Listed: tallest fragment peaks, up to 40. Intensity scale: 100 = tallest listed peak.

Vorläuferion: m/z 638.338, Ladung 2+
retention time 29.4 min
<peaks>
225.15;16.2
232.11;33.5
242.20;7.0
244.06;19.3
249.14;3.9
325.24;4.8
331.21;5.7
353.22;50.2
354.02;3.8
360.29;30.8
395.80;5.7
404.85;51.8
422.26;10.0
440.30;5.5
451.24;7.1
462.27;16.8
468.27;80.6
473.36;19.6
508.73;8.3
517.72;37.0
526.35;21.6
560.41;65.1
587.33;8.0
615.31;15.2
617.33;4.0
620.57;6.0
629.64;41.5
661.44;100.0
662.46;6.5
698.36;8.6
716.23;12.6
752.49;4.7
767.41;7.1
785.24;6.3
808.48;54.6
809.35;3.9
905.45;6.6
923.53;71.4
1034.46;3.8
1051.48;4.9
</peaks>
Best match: (-17.03)-QLQDFTSLKGR 99%
Monoisotopic mass: 1274.6619 Da; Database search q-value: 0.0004; From protein: Myosin-4 (unc-54, P02566); Precursor neutral mass: 1274.661 Da
Ions assigned:
232.11,y2
360.29,y3
473.36,y4
560.41,y5
661.44,y6
331.21,y6++
808.48,y7
404.85,y7++
923.53,y8
462.27,y8++
1051.48,y9
526.35,y9++
225.15,b2
353.22,b3
468.27,b4
615.31,b5
716.23,b6
395.80,y7-H2O++
905.45,y8-H2O
1034.46,y9-NH3
451.24,b4-NH3
698.36,b6-H2O
785.24,b7-H2O
325.24,a3
440.30,a4
587.33,a5
629.64,precursor-H2O++
662.46,y6 isotope
809.35,y7 isotope

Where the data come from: Biological source: Caenorhabditis elegans. Experimental condition: strain: N2; genotype: wild type; material: whole worms; time: young adult; extract: amyloid enrichment (water-recovered, NaCl-precipitated insoluble fraction). The proteins were cleaved with trypsin. The fragmentation method was HCD, and the measurements were made on Orbitrap Fusion Lumos. Fragments were measured at unit resolution, so match them within 0.5 m/z.